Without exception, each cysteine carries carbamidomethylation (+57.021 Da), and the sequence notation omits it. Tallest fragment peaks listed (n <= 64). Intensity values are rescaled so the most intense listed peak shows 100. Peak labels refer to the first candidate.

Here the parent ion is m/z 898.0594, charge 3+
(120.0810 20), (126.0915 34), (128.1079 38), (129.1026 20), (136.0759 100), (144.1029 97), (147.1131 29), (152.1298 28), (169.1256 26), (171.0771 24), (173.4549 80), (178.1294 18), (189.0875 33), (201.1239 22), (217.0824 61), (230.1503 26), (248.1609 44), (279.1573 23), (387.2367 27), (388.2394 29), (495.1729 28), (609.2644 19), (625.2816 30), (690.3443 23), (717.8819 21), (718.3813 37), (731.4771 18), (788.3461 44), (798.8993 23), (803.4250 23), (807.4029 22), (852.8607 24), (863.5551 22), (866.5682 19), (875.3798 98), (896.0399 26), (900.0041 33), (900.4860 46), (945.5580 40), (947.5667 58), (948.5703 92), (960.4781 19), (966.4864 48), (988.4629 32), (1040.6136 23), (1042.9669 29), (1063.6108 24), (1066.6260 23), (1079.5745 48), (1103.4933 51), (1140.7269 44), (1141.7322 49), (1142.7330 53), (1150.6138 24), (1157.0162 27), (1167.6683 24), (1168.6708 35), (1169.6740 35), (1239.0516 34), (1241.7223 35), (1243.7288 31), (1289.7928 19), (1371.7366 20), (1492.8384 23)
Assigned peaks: [(147.11, "y1"), (248.16, "y2"), (625.28, "y5"), (788.35, "y6"), (875.38, "y7"), (988.46, "y8"), (1103.49, "y9"), (1042.97, "y18^2"), (1157.02, "y20^2"), (217.08, "b2"), (495.17, "b4"), (852.86, "b15^2"), (129.10, "y1-18"), (230.15, "y2-18"), (189.09, "a2"), (120.08, "imm(F)"), (136.08, "imm(Y)")]
Proposed peptides:
- TDYDLTQHQNTSGQDLSYFDDTK (very high)
Modified residues: none; Formula: C114H166N30O46; Mass error: -0.3 ppm; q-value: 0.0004; Measured neutral mass: 2691.156 Da

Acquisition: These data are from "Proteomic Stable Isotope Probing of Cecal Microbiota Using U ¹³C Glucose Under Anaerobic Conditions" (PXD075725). Sample conditions: organism: mouse cecal microbiota; treatment: 100% U-13C glucose labelling; medium: deoxygenated M9 medium with 0.3 g/L sodium thioglycolate; setting: anaerobic incubation. The protease used was trypsin. Acquisition: HCD on Orbitrap Fusion Lumos.